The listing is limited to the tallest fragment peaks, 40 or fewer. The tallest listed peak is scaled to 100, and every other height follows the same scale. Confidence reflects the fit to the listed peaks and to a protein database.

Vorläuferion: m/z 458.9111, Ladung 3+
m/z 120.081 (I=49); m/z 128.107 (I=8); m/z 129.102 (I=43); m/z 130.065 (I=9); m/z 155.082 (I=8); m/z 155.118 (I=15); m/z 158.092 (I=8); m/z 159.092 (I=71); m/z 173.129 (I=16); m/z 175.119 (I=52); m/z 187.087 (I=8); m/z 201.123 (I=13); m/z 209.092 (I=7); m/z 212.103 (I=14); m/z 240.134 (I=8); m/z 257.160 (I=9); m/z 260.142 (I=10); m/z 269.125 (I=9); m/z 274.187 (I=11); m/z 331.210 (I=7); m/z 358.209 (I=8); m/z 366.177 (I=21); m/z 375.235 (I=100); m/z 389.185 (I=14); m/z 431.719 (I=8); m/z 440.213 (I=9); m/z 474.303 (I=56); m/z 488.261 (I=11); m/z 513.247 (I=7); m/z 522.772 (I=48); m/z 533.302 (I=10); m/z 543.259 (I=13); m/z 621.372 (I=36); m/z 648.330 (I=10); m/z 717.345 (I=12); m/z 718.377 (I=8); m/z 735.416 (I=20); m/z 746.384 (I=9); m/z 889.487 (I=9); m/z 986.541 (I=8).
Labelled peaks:
  175.119 y1+
  274.187 y2+
  375.235 y3+
  474.303 y4+
  621.372 y5+
  735.416 y6+
  889.487 y8+
  986.541 y9+
  260.142 b2+
  389.185 b3+
  543.259 b5+
  158.092 y1-NH3+
  257.160 y2-NH3+
  358.209 y3-NH3+
  155.082 internal PG
  173.129 internal VT-CO
  201.123 internal VT
  212.103 internal PN
  269.125 internal GPN
  366.177 internal PGPN
  513.247 internal PGPNF
  120.081 imm F
Possible sequences:
1. MKEPGPNFVTVR (high, 98%)
Mods: none
Elemental formula: C61H99N17O17S
Calculated mass: 1373.7126 Da
Bonds covered: 10 of 11
Measured neutral mass: 1373.711 Da
Residues the ladder does not order: M1-K2

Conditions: The sample: run type: standard. The fragments were produced by HCD. The peptides are synthetic standards.